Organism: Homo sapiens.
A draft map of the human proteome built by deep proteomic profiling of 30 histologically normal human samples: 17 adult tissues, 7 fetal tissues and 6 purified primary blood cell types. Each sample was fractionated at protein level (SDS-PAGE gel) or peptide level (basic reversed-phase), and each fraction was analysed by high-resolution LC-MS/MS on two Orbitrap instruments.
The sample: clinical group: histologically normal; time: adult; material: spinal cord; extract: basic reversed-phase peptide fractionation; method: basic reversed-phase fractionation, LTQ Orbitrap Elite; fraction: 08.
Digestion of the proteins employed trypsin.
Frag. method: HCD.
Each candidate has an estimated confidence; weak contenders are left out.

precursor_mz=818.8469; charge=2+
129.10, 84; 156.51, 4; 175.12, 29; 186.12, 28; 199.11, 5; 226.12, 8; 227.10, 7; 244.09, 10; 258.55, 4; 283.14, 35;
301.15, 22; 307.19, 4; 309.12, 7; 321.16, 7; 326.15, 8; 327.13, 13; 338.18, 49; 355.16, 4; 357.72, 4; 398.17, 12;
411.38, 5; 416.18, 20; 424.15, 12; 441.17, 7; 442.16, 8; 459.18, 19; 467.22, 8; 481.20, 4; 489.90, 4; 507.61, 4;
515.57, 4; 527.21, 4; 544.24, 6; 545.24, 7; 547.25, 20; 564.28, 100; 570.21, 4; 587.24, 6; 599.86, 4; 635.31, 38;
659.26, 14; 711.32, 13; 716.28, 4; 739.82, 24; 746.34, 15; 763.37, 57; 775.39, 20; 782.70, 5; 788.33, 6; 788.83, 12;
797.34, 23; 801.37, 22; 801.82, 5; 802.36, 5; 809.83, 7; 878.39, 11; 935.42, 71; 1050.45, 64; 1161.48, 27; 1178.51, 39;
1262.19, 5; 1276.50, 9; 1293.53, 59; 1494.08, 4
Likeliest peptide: [Carbamyl]-N[Deamidated]GKDQDGDQAPEYR, 99%
Elemental formula: C65H97N21O29; Precursor mass error: +1.9 ppm; Explained intensity: 68%; Bonds covered: 13 of 13; Protein: Myelin-oligodendrocyte glycoprotein (MOG, Q16653); Protein positions: 82-95; Organism: Homo sapiens; Precursor neutral mass: 1635.679 Da; Order not fixed by the main ion series: none
Explained peaks: y1 175.12 | int(GK) 186.12 | int(PE-28) 199.11 | int(PE) 227.10 | int(DQ) 244.09 | int(GKD) 301.15 | y2-17 321.16 | b3-18 326.15 | b3-17 327.13 | y2 338.18 | b4-18 441.17 | b4-17 442.16 | b4 459.18 | y3 467.22 | y4-17 547.25 | y4 564.28 | b5-17 570.21 | b5 587.24 | y5 635.31 | y12(2+) 711.32 | y13(2+) 739.82 | y6-17 746.34 | y6 763.37 | p-18(2+) 809.83 | y7 878.39 | y8 935.42 | y9 1050.45 | y10-17 1161.48 | y10 1178.51 | y11-17 1276.50 | y11 1293.53